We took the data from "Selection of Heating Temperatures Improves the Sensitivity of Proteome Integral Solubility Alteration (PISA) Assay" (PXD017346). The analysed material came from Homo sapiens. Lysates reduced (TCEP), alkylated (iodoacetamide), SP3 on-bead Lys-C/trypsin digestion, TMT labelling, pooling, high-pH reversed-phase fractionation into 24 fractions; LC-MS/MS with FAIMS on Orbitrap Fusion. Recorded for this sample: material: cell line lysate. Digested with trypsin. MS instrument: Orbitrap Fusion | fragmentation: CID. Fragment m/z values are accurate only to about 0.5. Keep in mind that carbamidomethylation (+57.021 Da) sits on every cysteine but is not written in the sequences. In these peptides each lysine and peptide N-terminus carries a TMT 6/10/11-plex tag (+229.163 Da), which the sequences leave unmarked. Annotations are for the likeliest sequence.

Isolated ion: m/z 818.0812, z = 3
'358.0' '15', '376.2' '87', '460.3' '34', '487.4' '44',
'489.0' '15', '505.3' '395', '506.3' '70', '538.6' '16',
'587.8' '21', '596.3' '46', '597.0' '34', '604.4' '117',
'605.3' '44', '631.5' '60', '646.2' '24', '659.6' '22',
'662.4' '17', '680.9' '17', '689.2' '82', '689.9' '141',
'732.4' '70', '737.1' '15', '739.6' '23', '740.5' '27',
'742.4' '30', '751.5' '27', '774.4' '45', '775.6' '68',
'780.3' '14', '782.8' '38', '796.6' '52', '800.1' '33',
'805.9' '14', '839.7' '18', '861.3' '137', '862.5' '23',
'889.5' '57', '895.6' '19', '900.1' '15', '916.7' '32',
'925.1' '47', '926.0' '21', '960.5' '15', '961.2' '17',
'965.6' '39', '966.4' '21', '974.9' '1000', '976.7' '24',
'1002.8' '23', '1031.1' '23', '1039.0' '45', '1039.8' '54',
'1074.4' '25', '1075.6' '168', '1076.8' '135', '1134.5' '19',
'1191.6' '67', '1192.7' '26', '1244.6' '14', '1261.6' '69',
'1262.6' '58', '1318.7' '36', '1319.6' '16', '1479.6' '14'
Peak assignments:
- 974.9: b15 2+
- 505.3: y2
- 1075.6: b8
- 861.3: b13 2+
- 604.4: y3
- 376.2: y1
- 689.2: y9 2+
- 506.3: y2 iso1
- 732.4: y4
- 1261.6: b9
- 1191.6: y8
- 631.5: b9 2+
- 1262.6: b9 iso1
- 889.5: b6
- 796.6: b12 2+
- 925.1: b14 2+
- 596.3: y8 2+
- 1039.0: b16 2+
- 487.4: y2-H2O
- 605.3: y3 iso1
- 965.6: b15-H2O 2+
- 1318.7: b10
- 460.3: b2
- 1192.7: y8 iso1
- 1319.6: b10 iso1
Call: MVSDINN(deam)AWGCLEQVEK (90%); or MVSDIN(deam)NAWGCLEQVEK (5%)
Precursor mass error: +1.5 ppm
Share of listed intensity explained: 71%
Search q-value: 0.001
Source protein: Alpha-actinin-1 (ACTN1, P12814)
Position in protein: 360-376
Measured neutral mass: 2451.222 Da
Residues the ladder does not order: M1-V2, S3-N6, N7-A8, C11-L12